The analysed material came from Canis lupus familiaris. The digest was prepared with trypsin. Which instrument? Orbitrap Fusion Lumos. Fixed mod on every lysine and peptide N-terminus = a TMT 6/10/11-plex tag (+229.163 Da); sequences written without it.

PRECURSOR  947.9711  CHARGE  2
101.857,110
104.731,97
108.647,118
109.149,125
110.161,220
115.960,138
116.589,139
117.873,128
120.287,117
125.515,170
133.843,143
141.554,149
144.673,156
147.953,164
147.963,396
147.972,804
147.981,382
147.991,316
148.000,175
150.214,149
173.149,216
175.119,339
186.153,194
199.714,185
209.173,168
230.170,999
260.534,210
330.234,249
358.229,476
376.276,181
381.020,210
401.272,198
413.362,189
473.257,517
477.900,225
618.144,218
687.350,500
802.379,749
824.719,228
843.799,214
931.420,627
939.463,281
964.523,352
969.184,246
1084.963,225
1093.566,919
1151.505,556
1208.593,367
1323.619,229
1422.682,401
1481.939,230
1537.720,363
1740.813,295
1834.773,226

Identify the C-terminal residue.
Arginine, i.e. R.

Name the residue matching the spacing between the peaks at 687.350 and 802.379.
The gap is 115.029, which matches aspartate (D), residue mass 115.027.

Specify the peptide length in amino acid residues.
It contains 15 residues.

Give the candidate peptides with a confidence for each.
QDVDDEYGVSQALAR (prob. 0.99)

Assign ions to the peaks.
y1 (175.119), whole tag (230.170), a1 (330.234), b1 (358.229), b2 (473.257), b4 (687.350), b5 (802.379), b6 (931.420), precursor-NH3++ (939.463), y9 (964.523), y10 (1093.566), b8 (1151.505), y11 (1208.593), y12 (1323.619), y13 (1422.682), y14 (1537.720)

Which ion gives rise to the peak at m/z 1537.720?
Ion y14 is the peak at m/z 1537.720: the last 14 residues (DVDDEYGVSQALAR), charge 1+.

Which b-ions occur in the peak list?
b1, b2, b4, b5, b6 and b8.

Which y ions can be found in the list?
y1, y9, y10, y11, y12, y13 and y14.

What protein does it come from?
SWI/SNF related BAF chromatin remodeling complex subunit ATPase 4 (SMARCA4, A0A8C0T0C2), residues 712 to 726.